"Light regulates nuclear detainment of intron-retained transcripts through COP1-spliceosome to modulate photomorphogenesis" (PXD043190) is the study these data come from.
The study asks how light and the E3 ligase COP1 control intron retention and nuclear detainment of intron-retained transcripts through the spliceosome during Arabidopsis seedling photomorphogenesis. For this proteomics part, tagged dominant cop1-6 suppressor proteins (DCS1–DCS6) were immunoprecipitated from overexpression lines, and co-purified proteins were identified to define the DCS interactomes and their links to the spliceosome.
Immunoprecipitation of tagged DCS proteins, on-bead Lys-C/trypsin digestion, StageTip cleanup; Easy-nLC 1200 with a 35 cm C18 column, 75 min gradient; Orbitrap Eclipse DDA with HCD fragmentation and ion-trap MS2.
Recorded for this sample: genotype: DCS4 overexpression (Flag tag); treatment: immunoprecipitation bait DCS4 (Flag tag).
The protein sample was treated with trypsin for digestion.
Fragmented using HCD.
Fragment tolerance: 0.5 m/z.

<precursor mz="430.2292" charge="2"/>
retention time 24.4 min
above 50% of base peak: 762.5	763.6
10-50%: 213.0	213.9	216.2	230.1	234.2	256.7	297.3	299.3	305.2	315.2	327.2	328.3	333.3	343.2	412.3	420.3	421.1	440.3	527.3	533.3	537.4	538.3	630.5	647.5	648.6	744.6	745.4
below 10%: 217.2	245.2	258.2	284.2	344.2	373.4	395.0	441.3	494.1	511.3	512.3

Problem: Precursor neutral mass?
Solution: Computed: 858.444 Da. Method: (m/z − 1.00728) × 2.

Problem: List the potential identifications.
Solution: PDNLSVSK
Match confidence: very strong, 99%
Next best: none

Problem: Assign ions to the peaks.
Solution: 234.2 -> y(2); 333.3 -> y(3); 420.3 -> y(4); 533.3 -> y(5); 647.5 -> y(6); 762.5 -> y(7); 213.0 -> b(2); 327.2 -> b(3); 440.3 -> b(4); 527.3 -> b(5); 216.2 -> y(2)-H2O; 299.3 -> a(3); 315.2 -> y(3)-H2O or y(6)-H2O++; 648.6 -> y(6) isotope; 763.6 -> y(7) isotope

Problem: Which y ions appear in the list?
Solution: y2, y3, y4, y5, y6 and y7.